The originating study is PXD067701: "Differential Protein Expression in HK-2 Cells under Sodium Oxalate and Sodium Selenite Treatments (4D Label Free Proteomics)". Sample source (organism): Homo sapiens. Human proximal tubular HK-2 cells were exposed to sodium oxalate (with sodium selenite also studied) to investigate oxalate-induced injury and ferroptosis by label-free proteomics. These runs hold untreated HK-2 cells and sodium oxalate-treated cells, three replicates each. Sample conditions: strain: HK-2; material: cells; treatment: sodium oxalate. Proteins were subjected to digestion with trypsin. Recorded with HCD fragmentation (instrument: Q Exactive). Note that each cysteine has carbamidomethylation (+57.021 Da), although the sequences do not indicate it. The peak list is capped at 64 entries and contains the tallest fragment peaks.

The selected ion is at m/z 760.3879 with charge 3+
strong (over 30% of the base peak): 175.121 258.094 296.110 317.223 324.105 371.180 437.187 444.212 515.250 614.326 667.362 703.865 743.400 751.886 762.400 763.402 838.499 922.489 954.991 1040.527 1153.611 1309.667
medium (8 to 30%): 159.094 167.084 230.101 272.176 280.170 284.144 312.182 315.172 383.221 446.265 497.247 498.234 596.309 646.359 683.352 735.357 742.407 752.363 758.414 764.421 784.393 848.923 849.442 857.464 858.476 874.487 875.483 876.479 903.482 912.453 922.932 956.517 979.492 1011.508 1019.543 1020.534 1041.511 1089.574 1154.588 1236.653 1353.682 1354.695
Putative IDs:
  PCLPWNSATVLQQTYHAHR (90%)
Calculated mass: 2278.1066 Da; Intensity explained: 22%
Fragment assignments: 175.121 y1, 312.182 y2, 383.221 y3, 683.352 y5, 784.393 y6, 912.453 y7, 1040.527 y8, 1153.611 y9, 954.991 y16^2, 258.094 b2, 371.180 b3, 230.101 a2, 159.094 imm W